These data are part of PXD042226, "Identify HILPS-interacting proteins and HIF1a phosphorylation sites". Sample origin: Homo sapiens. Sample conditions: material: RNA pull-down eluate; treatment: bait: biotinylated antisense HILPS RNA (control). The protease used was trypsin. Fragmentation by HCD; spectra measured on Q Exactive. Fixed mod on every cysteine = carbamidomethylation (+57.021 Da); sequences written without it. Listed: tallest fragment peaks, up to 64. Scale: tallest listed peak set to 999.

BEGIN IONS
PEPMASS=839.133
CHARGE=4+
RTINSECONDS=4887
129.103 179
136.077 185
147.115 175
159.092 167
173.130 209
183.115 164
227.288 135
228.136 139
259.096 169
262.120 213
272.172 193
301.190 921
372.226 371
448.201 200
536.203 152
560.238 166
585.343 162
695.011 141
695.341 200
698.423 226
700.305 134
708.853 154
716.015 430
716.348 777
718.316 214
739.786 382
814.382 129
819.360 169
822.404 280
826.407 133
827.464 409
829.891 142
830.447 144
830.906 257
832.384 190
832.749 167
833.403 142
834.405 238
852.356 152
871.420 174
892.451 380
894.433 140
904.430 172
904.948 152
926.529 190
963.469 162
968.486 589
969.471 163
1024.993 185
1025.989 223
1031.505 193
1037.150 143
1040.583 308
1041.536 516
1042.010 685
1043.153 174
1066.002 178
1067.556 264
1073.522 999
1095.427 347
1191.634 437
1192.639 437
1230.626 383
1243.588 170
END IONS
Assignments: y1 = 147.115; y7 = 695.341; y10 = 1031.505; y15++ = 822.404; y19++ = 1024.993; y20++ = 1073.522; y20+++ = 716.015; b6 = 560.238; b8 = 852.356; b10 = 1095.427; y1-H2O = 129.103; y8-H2O = 814.382; int. GLG = 228.136; int. YENE = 536.203; imm Y = 136.077; y20+++ isotope = 716.348
First choice: SGNSDVYENEIPGGQYTNLHFQAHSM[+15.9949]GLGSK (prob. 40%)
Precursor neutral mass: 3352.503 Da